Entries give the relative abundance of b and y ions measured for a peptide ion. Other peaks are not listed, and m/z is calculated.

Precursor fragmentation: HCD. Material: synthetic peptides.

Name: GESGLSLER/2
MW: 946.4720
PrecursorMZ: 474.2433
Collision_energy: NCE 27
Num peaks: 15
175.1190 69 y1
187.0713 487 b2
274.1034 84 b3
304.1616 73 y2
309.1845 45 y5++
331.1248 28 b4
381.2112 61 y7++
417.2456 129 y3
444.2089 36 b5
504.2776 756 y4
531.2409 5 b6
617.3617 184 y5
644.3250 4 b7
674.3832 374 y6
761.4152 999 y7

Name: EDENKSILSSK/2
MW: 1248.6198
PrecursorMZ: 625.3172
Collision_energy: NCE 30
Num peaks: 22
147.1128 420 y1
234.1448 588 y2
245.0768 244 b2
321.1768 999 y3
374.1194 97 b3
381.7396 47 y7++
434.2609 521 y4
438.7611 259 y8++
488.1623 54 b4
503.2824 416 y9++
547.3450 251 y5
560.7958 482 y10++
634.3770 986 y6
703.2893 97 b6
762.4720 377 y7
816.3734 126 b7
876.5149 307 y8
929.4575 133 b8
1005.5575 170 y9
1016.4895 71 b9
1103.5215 73 b10
1120.5845 52 y10

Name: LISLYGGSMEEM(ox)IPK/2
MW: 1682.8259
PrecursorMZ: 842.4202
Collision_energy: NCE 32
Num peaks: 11
147.1128 127 y1
227.1754 710 b2
244.1656 660 y2
314.2074 730 b3
504.2850 202 y4
633.3276 136 y5
980.4427 172 y8
1037.4642 180 y9
1094.4857 999 y10
1257.5490 898 y11
1457.6650 406 y13

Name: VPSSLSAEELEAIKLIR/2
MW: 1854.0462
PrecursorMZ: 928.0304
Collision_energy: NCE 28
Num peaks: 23
175.1190 283 y1
197.1284 84 b2
284.1605 106 b3
288.2030 78 y2
401.2871 164 y3
484.2766 155 b5
529.3820 120 y4
642.4661 125 y5
686.3958 104 y12++
713.5032 205 y6
742.9377 126 y13++
786.4538 126 y14++
829.9698 183 y15++
842.5458 170 y7
878.4962 999 y16++
955.6299 273 y8
1084.6725 260 y9
1213.7151 387 y10
1284.7522 325 y11
1371.7842 681 y12
1484.8683 121 y13
1658.9324 139 y15
1680.9418 97 b16

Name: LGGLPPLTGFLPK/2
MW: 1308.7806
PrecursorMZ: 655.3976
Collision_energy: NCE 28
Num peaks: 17
147.1128 19 y1
171.1128 27 b2
228.1343 264 b3
244.1656 131 y2
341.2183 145 b4
357.2496 19 y3
436.7657 15 y8++
438.2711 112 b5
485.2920 999 y9++
541.8340 21 y10++
561.3395 17 y5
648.4079 16 b7
662.3872 28 y6
872.5240 299 y8
969.5768 631 y9
1066.6295 34 b11
1196.7037 18 y12

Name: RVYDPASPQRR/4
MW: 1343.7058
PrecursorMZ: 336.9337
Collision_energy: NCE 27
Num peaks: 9
175.1190 290 y1
256.1768 296 b2
271.1559 228 y7+++
278.6693 116 y4++
322.1854 346 y5++
357.7039 448 y6++
406.2303 999 y7++
419.2401 401 b3
534.2671 384 b4